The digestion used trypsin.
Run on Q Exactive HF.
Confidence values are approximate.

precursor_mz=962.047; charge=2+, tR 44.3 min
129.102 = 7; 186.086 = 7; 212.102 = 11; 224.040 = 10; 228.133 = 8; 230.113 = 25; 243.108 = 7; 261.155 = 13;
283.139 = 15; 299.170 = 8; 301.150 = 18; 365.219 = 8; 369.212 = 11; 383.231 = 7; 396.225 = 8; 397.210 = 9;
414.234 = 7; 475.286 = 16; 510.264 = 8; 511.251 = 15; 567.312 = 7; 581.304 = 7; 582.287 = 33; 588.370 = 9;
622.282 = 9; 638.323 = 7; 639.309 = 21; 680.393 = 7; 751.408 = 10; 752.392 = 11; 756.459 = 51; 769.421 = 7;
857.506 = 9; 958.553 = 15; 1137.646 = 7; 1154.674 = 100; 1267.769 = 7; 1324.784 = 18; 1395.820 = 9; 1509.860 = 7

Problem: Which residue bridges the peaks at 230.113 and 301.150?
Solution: Gap 71.037: alanine (A), residue mass 71.037.

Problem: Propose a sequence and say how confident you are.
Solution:
#1 QTALNAGLPVTTPALTINK	99%

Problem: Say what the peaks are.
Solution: 261.16 is y2, 475.29 is y4, 588.37 is y5, 756.46 is y7, 857.51 is y8, 958.55 is y9, 1154.67 is y11, 1267.77 is y12, 1324.78 is y13, 1395.82 is y14, 1509.86 is y15, 230.11 is b2, 301.15 is b3, 414.23 is b4, 769.42 is b8, 129.10 is y1-H2O, 1137.65 is y11-NH3, 212.10 is b2-H2O, 283.14 is b3-H2O, 396.23 is b4-H2O, 397.21 is b4-NH3, 510.26 is b5-H2O, 511.25 is b5-NH3, 581.30 is b6-H2O, 582.29 is b6-NH3, 638.32 is b7-H2O, 639.31 is b7-NH3, 751.41 is b8-H2O, 752.39 is b8-NH3, 186.09 is internal NA, 228.13 is internal LN, 243.11 is internal NAG, 299.17 is internal ALN, 567.31 is internal PVTTPA

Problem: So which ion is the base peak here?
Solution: The signal at m/z 1154.674 is annotated y11: the last 11 residues (PVTTPALTINK), charge 1+.